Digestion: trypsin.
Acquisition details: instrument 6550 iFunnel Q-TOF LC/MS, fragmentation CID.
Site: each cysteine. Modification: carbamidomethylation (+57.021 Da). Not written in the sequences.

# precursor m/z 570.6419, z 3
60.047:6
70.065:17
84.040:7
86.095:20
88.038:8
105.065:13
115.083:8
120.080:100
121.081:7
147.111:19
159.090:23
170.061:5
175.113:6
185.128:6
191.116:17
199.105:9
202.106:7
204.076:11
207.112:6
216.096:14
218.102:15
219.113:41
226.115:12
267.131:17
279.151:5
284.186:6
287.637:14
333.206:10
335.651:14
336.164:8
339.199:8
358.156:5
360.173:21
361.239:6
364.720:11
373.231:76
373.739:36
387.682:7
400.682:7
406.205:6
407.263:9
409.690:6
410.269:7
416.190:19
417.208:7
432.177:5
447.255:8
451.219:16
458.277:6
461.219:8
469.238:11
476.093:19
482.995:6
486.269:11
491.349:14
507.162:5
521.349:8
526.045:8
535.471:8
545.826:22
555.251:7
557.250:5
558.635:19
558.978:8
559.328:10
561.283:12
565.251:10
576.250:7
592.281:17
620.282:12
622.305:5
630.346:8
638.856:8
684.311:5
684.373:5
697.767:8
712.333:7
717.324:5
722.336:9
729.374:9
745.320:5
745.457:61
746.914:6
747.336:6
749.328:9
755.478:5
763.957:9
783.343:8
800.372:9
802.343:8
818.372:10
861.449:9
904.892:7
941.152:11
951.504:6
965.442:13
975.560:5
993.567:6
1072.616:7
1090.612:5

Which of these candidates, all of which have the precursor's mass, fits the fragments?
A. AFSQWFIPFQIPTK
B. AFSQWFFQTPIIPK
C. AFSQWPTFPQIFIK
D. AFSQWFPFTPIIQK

Which one? C, AFSQWPTFPQIFIK.

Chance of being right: 0.99
Peak annotations: {"70.065": "imm P", "86.095": "imm L/I", "120.080": "imm F", "121.081": "imm F+i", "147.111": "y1", "159.090": "imm W", "191.116": "a2", "199.105": "int(PT)", "216.096": "int(SQ)", "219.113": "b2", "339.199": "int(PQI)", "364.720": "y6-NH3^2", "373.231": "y6^2", "407.263": "y3", "416.190": "b4-H2O", "486.269": "int(FPQI)", "545.826": "y9^2", "592.281": "a5", "620.282": "b5", "630.346": "y10-NH3^2", "638.856": "y10^2", "717.324": "b6", "745.457": "y6", "800.372": "b7-H2O", "818.372": "b7", "965.442": "b8", "975.560": "y8-H2O", "993.567": "y8", "1072.616": "y9-H2O", "1090.612": "y9"}